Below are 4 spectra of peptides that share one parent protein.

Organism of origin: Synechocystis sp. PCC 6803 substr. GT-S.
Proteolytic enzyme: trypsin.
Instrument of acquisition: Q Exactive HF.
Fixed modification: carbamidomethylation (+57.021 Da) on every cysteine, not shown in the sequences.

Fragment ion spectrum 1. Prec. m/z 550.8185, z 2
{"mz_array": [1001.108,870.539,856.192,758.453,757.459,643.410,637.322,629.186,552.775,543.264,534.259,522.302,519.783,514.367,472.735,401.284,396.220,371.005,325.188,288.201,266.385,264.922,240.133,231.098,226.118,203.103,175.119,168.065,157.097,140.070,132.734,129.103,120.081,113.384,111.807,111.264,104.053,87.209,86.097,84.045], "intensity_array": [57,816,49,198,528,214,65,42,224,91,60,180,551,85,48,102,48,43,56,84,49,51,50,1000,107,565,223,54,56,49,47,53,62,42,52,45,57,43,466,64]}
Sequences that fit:
#1 TEINELLLR (confidence 99%)
Matched peaks:
175.119: y1
288.201: y2
401.284: y3
514.367: y4
643.410: y5
757.459: y6
870.539: y7
231.098: b2
203.103: a2
84.045: imm. E-H2O
86.097: imm. L/I

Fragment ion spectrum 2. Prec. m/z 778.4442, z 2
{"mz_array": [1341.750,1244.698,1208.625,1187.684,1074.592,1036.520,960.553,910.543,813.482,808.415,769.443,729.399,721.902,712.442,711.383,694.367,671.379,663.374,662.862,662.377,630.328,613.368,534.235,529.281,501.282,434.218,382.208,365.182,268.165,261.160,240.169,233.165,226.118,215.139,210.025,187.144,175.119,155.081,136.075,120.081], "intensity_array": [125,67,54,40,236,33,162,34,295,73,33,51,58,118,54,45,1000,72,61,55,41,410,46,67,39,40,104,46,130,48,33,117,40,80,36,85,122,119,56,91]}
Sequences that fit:
#1 LTPGLNFTVPILDR (confidence 99%)
Matched peaks:
175.119: y1
613.368: y5
712.442: y6
813.482: y7
960.553: y8
1074.592: y9
1187.684: y10
1244.698: y11
1341.750: y12
671.379: y12++
721.902: y13++
215.139: b2
529.281: y9-NH3++
662.377: y12-H2O++
662.862: y12-NH3++
187.144: a2
769.443: parent-H2O++
155.081: int. PG
268.165: int. PGL
382.208: int. PGLN
630.328: int. PGLNFT
120.081: imm. F

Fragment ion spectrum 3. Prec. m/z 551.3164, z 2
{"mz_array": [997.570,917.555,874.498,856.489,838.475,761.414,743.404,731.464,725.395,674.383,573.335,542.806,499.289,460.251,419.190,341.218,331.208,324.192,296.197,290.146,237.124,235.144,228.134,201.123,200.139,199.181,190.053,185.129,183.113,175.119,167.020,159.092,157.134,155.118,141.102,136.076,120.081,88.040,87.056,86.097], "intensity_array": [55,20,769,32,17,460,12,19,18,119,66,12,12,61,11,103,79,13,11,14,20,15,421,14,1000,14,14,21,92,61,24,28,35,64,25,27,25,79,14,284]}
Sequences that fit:
#1 NILSTLEGVR (confidence 99%)
Matched peaks:
175.119: y1
331.208: y3
460.251: y4
573.335: y5
674.383: y6
761.414: y7
874.498: y8
228.134: b2
341.218: b3
743.404: y7-H2O
856.489: y8-H2O
324.192: b3-NH3
87.056: a1
200.139: a2
542.806: parent-NH3++
183.113: int. LS-H2O
201.123: int. LS
86.097: imm. L/I

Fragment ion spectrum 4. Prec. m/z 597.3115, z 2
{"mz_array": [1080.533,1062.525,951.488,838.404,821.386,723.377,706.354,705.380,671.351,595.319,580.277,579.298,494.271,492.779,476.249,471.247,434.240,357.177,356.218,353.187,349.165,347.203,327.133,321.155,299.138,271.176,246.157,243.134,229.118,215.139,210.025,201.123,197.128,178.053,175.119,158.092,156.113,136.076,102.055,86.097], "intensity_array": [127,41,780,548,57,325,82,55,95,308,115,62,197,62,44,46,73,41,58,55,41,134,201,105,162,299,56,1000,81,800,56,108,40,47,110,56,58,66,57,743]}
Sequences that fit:
#1 LELDQTFTAR (confidence 99%)
Matched peaks:
175.119: y1
246.157: y2
347.203: y3
494.271: y4
595.319: y5
723.377: y6
838.404: y7
951.488: y8
476.249: y8++
1080.533: y9
243.134: b2
356.218: b3
471.247: b4
158.092: y1-NH3
706.354: y6-NH3
353.187: y6-H2O++
1062.525: y9-H2O
215.139: a2
201.123: int. LD-CO
229.118: int. LD
357.177: int. LDQ
86.097: imm. L/I
102.055: imm. E

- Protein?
  Uncharacterized protein slr1128 (slr1128, P72655).

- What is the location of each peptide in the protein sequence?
  LTPGLNFTVPILDR (41-54), LELDQTFTAR (123-132), TEINELLLR (133-141), NILSTLEGVR (287-296).

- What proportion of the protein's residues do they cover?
  Coverage = 43/321 residues = 13%.